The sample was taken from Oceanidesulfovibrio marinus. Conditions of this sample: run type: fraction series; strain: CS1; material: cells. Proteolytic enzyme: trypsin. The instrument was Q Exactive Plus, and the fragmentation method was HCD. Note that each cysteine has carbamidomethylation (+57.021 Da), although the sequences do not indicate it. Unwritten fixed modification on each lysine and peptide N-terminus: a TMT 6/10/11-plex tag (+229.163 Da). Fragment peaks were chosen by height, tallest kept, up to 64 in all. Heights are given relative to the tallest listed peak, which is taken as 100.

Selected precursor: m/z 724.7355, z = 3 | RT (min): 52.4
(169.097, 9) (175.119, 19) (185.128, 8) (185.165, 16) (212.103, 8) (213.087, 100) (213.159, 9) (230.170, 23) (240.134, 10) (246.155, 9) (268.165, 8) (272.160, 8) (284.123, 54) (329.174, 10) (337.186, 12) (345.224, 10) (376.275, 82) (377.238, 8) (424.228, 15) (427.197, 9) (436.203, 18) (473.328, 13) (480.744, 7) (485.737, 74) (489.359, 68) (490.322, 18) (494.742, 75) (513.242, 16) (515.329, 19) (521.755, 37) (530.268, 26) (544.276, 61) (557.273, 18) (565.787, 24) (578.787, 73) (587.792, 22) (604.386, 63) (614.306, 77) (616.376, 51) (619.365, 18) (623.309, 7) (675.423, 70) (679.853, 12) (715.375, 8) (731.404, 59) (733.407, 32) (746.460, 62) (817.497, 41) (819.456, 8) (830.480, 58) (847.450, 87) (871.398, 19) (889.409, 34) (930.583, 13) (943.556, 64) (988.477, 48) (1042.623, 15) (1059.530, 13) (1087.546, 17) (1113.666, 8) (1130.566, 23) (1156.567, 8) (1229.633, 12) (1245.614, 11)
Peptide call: FLENNPDAVLVDTGIVAR 99%
Chemical formula: C94[13C]4H159N24[15N]O30
Calculated mass: 2171.1789 Da
Error: +2.6 ppm
Intensity explained: 32%
Bonds covered: 15 of 17
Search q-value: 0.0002
From protein: Glycerol dehydrogenase (DQK91_18100, A0A6P1ZBV2)
Organism: Oceanidesulfovibrio marinus
Matched peaks:
(169.097, 9)[n/a] (175.119, 19)[y1] (185.128, 8)[n/a] (185.165, 16)[n/a] (212.103, 8)[n/a] (213.087, 100)[n/a] (213.159, 9)[n/a] (230.170, 23)[tag ion] (240.134, 10)[n/a] (246.155, 9)[y2] (268.165, 8)[n/a] (272.160, 8)[int. TGI] (284.123, 54)[int. PDA] (329.174, 10)[n/a] (337.186, 12)[n/a] (345.224, 10)[y3] (376.275, 82)[n/a] (377.238, 8)[b1] (424.228, 15)[n/a] (427.197, 9)[n/a] (436.203, 18)[n/a] (473.328, 13)[n/a] (480.744, 7)[n/a] (485.737, 74)[n/a] (489.359, 68)[n/a] (490.322, 18)[b2] (494.742, 75)[n/a] (513.242, 16)[n/a] (515.329, 19)[y5] (521.755, 37)[n/a] (530.268, 26)[n/a] (544.276, 61)[n/a] (557.273, 18)[n/a] (565.787, 24)[n/a] (578.787, 73)[n/a] (587.792, 22)[n/a] (604.386, 63)[n/a] (614.306, 77)[n/a] (616.376, 51)[y6] (619.365, 18)[b3] (623.309, 7)[n/a] (675.423, 70)[n/a] (679.853, 12)[n/a] (715.375, 8)[n/a] (731.404, 59)[y7] (733.407, 32)[b4] (746.460, 62)[n/a] (817.497, 41)[n/a] (819.456, 8)[a5] (830.480, 58)[y8] (847.450, 87)[b5] (871.398, 19)[n/a] (889.409, 34)[n/a] (930.583, 13)[n/a] (943.556, 64)[y9] (988.477, 48)[n/a] (1042.623, 15)[y10] (1059.530, 13)[b7] (1087.546, 17)[n/a] (1113.666, 8)[y11] (1130.566, 23)[b8] (1156.567, 8)[n/a] (1229.633, 12)[b9] (1245.614, 11)[n/a]